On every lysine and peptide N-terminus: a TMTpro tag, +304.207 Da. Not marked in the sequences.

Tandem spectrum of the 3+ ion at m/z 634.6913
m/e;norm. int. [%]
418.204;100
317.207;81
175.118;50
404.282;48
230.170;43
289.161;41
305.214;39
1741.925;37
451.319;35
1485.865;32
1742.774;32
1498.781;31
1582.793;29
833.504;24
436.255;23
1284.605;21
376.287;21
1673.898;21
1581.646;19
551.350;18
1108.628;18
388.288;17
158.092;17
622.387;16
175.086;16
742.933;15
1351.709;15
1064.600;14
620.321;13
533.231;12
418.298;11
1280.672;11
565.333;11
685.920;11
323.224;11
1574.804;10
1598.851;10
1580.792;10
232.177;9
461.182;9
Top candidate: VFASEVKDEGGR
Chance of being right: 99%
PTMs: only the fixed ones
Chemical formula: C71[13C]14H138N18[15N]4O26
Precursor error: +0.9 ppm
Organism: Mus musculus
Measured neutral mass: 1901.052 Da
Residues whose order the peaks leave open: S4-E5, V6-K7
Ion assignments:
175.118: y1+ +R
289.161: y3+ +GG
418.204: y4+ +E
533.231: y5+ +D
1064.600: y7+ +VK
1280.672: y9+ +SE
1351.709: y10+ +A
1498.781: y11+ +F
404.282: b1+ +V
551.350: b2+ +F
622.387: b3+ +A
742.933: b8++
158.092: y1-NH3+
376.287: a1+
305.214: cleaved tag

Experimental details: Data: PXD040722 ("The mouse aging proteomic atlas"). Organism of origin: Mus musculus. Sample conditions: strain: C57BL/6J; genotype: wild type; mixed in run: ages 6, 15, 24 and 30 months. Digestion of the proteins employed trypsin. Instrument for these spectra: Orbitrap Fusion Lumos.